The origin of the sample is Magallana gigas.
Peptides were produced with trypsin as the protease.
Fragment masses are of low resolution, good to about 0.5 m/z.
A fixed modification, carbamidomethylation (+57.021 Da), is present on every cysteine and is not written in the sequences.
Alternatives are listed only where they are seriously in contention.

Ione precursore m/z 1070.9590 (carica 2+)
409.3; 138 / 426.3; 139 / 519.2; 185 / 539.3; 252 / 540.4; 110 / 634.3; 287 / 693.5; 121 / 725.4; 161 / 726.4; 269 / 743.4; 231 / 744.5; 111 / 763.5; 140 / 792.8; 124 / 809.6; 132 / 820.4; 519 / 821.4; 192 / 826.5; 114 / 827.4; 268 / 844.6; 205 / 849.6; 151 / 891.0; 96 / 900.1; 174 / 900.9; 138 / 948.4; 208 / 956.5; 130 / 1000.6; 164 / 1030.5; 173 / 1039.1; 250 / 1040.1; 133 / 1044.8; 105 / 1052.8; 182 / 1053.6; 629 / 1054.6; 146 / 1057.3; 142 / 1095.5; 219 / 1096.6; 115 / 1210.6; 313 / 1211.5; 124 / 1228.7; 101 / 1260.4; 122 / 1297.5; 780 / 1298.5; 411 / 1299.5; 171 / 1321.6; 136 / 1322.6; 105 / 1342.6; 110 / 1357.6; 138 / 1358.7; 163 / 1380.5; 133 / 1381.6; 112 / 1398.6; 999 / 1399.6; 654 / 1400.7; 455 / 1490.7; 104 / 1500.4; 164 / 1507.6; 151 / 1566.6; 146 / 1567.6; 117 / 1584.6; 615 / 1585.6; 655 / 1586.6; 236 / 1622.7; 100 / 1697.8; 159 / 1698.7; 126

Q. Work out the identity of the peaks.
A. y4 = 519.2 | y5 = 634.3 | y6 = 763.5 | y7 = 820.4 | y8 = 948.4 | y9 = 1095.5 | y10 = 1210.6 | y11 = 1297.5 | y12 = 1398.6 | y13 = 1584.6 | y13++ = 792.8 | y14 = 1697.8 | y14++ = 849.6 | y15++ = 900.1 | y16++ = 956.5 | b6 = 743.4 | b7 = 844.6 | b11 = 1321.6 | b13 = 1507.6 | b14 = 1622.7 | y12-H2O = 1380.5 | y13-H2O = 1566.6 | b4-H2O = 426.3 | b6-H2O = 725.4 | b6-NH3 = 726.4 | b7-H2O = 826.5 | b7-NH3 = 827.4 | b13-NH3 = 1490.7 | b5-H2O or y9-H2O++ = 539.3 | b6 M+1 = 744.5 | y7 M+1 = 821.4 | y9 M+1 = 1096.6 | y10 M+1 = 1211.5 | y11 M+1 = 1298.5 | b11 M+1 = 1322.6 | y12 M+1 = 1399.6 | y13 M+1 = 1585.6 | y14 M+1 = 1698.7

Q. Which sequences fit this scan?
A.
  DNLTLWTSDM[+15.9949]QGEDSEQR 99%

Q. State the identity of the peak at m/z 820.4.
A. The peak at m/z 820.4 belongs to y7, i.e. the last 7 residues (GEDSEQR), charge 1+.

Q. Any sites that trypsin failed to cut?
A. Missed cleavages: none.

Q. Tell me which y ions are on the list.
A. y4, y5, y6, y7, y8, y9, y10, y11, y12, y13, y14, y15 and y16.

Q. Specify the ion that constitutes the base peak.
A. m/z 1398.6 represents y12, namely the last 12 residues (TSDMQGEDSEQR), charge 1+.